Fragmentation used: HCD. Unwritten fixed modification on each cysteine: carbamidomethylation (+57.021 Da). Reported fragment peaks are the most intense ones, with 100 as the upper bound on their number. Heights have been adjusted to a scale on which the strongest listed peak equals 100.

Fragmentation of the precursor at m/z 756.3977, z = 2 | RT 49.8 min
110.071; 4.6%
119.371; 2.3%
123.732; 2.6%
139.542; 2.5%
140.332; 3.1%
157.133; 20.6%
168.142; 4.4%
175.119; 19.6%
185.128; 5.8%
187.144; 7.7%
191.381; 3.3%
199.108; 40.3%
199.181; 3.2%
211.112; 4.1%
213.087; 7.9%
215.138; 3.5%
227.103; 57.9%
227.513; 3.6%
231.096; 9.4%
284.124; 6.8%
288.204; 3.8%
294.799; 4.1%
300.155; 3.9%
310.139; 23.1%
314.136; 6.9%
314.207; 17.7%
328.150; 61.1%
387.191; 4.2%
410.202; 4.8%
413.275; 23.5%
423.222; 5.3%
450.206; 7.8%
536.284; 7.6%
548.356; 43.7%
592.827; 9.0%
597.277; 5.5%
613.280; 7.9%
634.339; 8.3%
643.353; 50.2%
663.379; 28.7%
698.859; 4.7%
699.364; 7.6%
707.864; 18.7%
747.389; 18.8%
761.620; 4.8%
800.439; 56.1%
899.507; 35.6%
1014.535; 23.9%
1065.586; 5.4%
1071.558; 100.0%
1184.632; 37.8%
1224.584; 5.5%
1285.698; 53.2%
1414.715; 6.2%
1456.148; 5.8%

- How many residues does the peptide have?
  Residues: 13.

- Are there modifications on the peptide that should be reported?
  No reportable modification.

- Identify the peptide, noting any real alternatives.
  {"PETLGDVHDFLLR": 0.99}

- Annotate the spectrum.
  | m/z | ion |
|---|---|
| 1071.558 | y9 |
| 328.150 | b3 |
| 227.103 | b2 |
| 800.439 | y6 |
| 1285.698 | y11 |
| 643.353 | y11 2+ |
| 548.356 | y4 |
| 199.108 | a2 |
| 1184.632 | y10 |
| 899.507 | y7 |
| 663.379 | y5 |
| 1014.535 | y8 |
| 310.139 | b3-H2O |
| 175.119 | y1 |
| 747.389 | parent-H2O 2+ |
| 707.864 | y12 2+ |
| 231.096 | int ET |
| 592.827 | y10 2+ |
| 634.339 | y11-H2O 2+ |
| 613.280 | b6 |
| 213.087 | int ET-H2O |
| 187.144 | int TL-CO |
| 699.364 | y12-NH3 2+ |
| 536.284 | y9 2+ |
| 1414.715 | y12 |
| 1224.584 | b11 |
| 423.222 | b4-H2O |
| 698.859 | y12-H2O 2+ |
| 110.071 | immonium H |
| 300.155 | a3 |
| 288.204 | y2 |
| 215.138 | int TL |

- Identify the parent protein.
  Ferrochelatase, mitochondrial (FECH, P22830), residues 79 to 91.

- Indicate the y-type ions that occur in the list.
  y1, y2, y4, y5, y6, y7, y8, y9, y10, y11 and y12.

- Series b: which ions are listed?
  b2, b3, b6 and b11.

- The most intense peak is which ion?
  m/z 1071.558 = y9; the last 9 residues (GDVHDFLLR), charge 1+.